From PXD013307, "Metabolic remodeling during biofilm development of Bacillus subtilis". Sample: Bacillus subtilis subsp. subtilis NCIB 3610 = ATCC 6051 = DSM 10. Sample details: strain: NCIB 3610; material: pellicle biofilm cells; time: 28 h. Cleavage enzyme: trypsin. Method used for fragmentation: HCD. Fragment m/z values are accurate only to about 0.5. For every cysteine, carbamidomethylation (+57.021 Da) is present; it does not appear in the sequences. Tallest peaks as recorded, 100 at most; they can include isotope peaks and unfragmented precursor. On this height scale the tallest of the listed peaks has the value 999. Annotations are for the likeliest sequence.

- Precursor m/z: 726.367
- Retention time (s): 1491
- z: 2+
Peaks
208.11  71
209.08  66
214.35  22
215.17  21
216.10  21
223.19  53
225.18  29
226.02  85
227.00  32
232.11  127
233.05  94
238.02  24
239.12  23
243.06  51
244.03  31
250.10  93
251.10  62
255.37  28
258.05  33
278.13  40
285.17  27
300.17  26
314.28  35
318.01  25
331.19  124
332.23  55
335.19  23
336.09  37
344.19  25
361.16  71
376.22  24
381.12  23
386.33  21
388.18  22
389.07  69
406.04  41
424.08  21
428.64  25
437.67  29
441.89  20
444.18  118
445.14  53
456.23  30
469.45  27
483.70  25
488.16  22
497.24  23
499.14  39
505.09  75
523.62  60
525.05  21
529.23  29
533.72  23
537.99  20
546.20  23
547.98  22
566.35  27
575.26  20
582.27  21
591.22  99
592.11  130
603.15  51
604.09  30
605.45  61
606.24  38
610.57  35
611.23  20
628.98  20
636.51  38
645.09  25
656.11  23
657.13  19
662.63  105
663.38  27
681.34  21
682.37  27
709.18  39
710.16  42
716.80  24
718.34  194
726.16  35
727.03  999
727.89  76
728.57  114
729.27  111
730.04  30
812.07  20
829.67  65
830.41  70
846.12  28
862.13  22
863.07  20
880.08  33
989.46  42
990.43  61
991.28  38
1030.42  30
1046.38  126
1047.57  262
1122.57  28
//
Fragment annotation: 225.18 b2-H2O; 226.02 b2-NH3; 232.11 y2; 243.06 b2; 331.19 y3; 388.18 b3-H2O; 389.07 b3-NH3; 406.04 b3; 444.18 y4; 591.22 y5; 662.63 y11++; 718.34 p-NH3++; 728.57 y6; 989.46 y8; 990.43 b8-H2O; 1046.38 y9
Hits: {"KNYGCTHFIVGR": "very strong"}
Modifications: only the fixed ones; Calculated mass: 1450.7140 Da; Matched intensity: 25%; Bonds covered: 9 of 11; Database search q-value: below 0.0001; Precursor neutral mass: 1450.719 Da; Residues whose order the peaks leave open: C5-T6, G11-R12